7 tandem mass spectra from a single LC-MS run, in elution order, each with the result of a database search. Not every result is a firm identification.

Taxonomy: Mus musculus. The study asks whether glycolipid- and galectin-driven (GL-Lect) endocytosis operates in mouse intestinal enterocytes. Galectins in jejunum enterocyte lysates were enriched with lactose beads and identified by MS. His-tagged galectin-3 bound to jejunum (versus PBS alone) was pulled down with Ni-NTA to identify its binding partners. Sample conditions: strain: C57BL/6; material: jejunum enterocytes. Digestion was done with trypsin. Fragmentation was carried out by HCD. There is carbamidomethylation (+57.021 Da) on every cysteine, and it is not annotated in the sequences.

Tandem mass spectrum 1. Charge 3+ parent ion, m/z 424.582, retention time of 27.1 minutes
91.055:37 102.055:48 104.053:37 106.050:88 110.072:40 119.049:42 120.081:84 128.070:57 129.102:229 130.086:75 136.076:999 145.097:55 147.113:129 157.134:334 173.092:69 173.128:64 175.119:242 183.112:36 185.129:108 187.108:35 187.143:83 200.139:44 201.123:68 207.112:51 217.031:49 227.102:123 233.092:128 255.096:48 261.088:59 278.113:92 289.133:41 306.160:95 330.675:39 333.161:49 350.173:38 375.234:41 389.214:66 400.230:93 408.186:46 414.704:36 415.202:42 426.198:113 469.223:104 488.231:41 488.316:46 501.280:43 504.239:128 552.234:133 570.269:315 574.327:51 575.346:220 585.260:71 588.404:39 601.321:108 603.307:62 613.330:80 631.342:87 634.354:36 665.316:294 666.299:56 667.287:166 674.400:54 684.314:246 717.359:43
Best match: no confident match
Neutral mass: 1270.724 Da

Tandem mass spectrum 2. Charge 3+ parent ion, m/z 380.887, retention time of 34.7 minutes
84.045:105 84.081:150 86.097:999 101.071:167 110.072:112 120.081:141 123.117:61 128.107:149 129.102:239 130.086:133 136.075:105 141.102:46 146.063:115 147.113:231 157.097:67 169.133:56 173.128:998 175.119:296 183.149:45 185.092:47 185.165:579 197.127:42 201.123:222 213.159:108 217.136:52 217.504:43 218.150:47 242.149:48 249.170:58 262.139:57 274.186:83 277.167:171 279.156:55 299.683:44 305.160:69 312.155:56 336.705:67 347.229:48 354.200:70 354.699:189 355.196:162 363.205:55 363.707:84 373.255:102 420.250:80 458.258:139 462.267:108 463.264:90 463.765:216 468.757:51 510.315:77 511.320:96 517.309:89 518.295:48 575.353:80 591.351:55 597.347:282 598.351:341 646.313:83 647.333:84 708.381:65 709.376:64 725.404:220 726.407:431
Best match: TLSVKNVSHR, probability 0.30; alternatively TNRPPLSLSR, probability 0.30
More than one sequence is compatible with the scan.
Neutral mass: 1139.639 Da
Fragment ions (top candidate): 84.081 imm K-NH3, 86.097 imm L/I, 110.072 imm H, 175.119 y1, 197.127 b2-H2O, 420.250 y7^2, 463.765 y8^2, 511.320 b5-H2O
Probable co-eluting peptide: VLSIQSHVVR [z=3] - 213.159 b2, 274.186 y2, 373.255 y3, 510.315 y4, 597.347 y5, 725.404 y6

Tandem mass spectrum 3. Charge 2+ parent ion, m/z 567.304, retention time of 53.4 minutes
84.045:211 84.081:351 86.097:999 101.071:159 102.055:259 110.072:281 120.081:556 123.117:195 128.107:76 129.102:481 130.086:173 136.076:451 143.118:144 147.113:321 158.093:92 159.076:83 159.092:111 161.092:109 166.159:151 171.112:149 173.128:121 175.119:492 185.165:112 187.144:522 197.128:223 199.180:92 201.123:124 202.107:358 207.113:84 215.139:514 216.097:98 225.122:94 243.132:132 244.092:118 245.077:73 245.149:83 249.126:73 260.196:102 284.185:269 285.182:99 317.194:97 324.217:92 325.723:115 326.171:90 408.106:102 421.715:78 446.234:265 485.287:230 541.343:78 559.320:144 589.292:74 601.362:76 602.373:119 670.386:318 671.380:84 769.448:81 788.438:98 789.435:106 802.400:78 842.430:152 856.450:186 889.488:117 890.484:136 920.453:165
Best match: LM[Oxidation]KEGLEAAR, probability 0.45
Neutral mass: 1132.593 Da
Fragment ions: 84.045 imm E-H2O, 84.081 imm K-NH3, 86.097 imm L/I, 102.055 imm E, 158.093 y1-NH3, 175.119 y1, 197.128 b2-CH4SO, 317.194 y3, 446.234 y4, 559.320 y5, 856.450 y8-NH3

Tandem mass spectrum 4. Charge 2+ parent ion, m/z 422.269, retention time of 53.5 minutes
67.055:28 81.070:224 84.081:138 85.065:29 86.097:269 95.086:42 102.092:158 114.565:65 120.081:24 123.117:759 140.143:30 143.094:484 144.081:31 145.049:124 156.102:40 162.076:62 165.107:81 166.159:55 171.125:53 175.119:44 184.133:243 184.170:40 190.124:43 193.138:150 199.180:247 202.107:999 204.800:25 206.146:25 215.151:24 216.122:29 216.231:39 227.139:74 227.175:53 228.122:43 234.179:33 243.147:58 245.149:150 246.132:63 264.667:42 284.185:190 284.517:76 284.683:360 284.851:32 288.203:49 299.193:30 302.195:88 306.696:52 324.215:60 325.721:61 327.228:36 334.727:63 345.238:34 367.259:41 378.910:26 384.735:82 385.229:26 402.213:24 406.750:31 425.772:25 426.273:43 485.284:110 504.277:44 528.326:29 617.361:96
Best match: no confident match
Neutral mass: 842.523 Da

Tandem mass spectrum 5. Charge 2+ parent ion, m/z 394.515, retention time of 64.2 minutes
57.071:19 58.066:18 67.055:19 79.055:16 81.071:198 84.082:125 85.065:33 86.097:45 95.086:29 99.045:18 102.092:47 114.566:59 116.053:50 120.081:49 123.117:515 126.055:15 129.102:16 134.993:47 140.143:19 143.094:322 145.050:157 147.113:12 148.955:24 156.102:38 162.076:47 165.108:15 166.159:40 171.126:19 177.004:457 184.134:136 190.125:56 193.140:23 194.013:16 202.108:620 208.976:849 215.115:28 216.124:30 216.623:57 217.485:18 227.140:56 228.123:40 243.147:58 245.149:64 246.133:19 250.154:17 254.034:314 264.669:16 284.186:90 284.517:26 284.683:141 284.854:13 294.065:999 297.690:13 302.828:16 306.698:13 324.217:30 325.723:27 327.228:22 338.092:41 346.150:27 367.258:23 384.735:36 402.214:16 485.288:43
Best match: no peptide assigned
Neutral mass: 787.015 Da

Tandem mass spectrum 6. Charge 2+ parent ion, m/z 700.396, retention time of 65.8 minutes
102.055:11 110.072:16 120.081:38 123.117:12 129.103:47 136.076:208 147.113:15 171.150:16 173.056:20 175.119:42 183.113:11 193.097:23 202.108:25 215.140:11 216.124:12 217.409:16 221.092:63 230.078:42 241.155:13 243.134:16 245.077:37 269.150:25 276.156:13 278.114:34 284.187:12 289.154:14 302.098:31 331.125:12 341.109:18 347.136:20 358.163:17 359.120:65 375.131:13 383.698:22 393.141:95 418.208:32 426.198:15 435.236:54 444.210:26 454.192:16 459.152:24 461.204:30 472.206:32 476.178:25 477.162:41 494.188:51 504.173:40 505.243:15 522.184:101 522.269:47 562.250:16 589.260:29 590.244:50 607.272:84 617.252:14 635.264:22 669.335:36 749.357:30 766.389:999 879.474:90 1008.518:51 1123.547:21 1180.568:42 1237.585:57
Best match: unidentified
Neutral mass: 1398.777 Da

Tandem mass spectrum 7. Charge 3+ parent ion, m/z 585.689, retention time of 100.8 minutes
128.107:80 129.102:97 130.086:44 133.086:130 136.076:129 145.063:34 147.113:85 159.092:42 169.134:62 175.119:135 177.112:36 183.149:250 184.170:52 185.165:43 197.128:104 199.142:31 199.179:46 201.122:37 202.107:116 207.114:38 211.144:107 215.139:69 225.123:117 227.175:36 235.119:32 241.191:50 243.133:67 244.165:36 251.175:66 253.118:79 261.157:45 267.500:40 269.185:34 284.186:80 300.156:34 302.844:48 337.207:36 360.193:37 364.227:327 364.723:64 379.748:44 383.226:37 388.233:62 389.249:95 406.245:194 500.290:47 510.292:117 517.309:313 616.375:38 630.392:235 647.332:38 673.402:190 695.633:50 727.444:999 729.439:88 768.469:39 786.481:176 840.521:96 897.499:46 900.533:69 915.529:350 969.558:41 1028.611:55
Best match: no confident match
Neutral mass: 1754.045 Da